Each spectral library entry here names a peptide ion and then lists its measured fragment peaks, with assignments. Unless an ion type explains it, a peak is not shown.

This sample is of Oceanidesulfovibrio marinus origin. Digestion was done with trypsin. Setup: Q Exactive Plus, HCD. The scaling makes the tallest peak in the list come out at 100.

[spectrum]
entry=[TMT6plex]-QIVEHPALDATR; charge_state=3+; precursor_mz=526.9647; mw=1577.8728
#MZ	intensity	Ion
102.055	4	Imm-E
110.071	100	Imm-H
141.102	14	int PA-CO
158.092	5	y1-NH3
169.097	20	int PA
175.119	14	y1
230.170	8	cleaved tag
267.108	4	int EH
282.181	3	int PAL
347.203	22	y3
358.228	14	b1
372.205	38	y7^2
397.207	5	int PALD
418.744	28	b5^2
431.729	4	y8-H2O^2
443.317	3	a2
462.230	13	y4
471.312	22	b2
502.789	7	b7^2
570.380	23	b3
575.314	30	y5
616.844	8	b9^2
646.350	27	y6
671.427	6	a4
699.423	72	b4
743.404	64	y7
808.487	7	a5
836.481	14	b5
880.457	3	y8
Assignment confidence: 99%

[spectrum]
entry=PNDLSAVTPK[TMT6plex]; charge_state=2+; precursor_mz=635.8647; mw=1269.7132
#MZ	intensity	Ion
184.108	6	a2
212.103	25	b2
230.170	19	cleaved tag
327.129	87	b3
376.275	32	y1
412.218	16	a4
440.213	17	b4
473.328	100	y2
527.245	5	b5
574.376	49	y3
580.272	6	b6-H2O
598.281	7	b6
673.444	27	y4
744.482	21	y5
831.514	35	y6
1059.623	5	y8
Assignment confidence: 99%

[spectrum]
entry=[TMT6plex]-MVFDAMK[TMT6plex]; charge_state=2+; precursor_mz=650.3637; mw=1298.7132
#MZ	intensity	Ion
120.081	42	Imm-F
230.170	100	cleaved tag
333.215	14	a1
361.210	42	b1
376.275	57	y1
460.278	27	b2
507.316	9	y2
578.353	47	y3
693.379	12	y4
722.374	36	b4
840.445	23	y5
939.517	14	y6
Assignment confidence: 99%

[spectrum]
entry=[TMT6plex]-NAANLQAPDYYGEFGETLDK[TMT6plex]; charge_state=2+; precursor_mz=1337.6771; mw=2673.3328
#MZ	intensity	Ion
230.170	34	cleaved tag
344.213	21	b1
376.275	100	y1
387.255	8	a2
415.250	22	b2
486.287	28	b3
491.302	16	y2
600.330	46	b4
604.386	10	y3
685.419	11	a5
705.434	19	y4
713.414	42	b5
813.478	9	a6
824.443	5	b6-NH3
834.480	4	y5
841.473	77	b6
884.514	6	a7
891.499	16	y6
895.489	7	b7-NH3
912.510	83	b7
1038.568	14	y7
1124.591	25	b9
1224.631	19	y9
1287.654	5	b10
1328.672	12	p-H2O^2
1329.166	23	p-NH3^2
1387.705	9	y10
1450.726	7	b11
1550.760	18	y11
1636.789	5	b13
1762.838	40	y13
1833.874	16	y14
1944.918	6	y15-NH3
1961.932	5	y15
2299.077	6	b19
Assignment confidence: 99%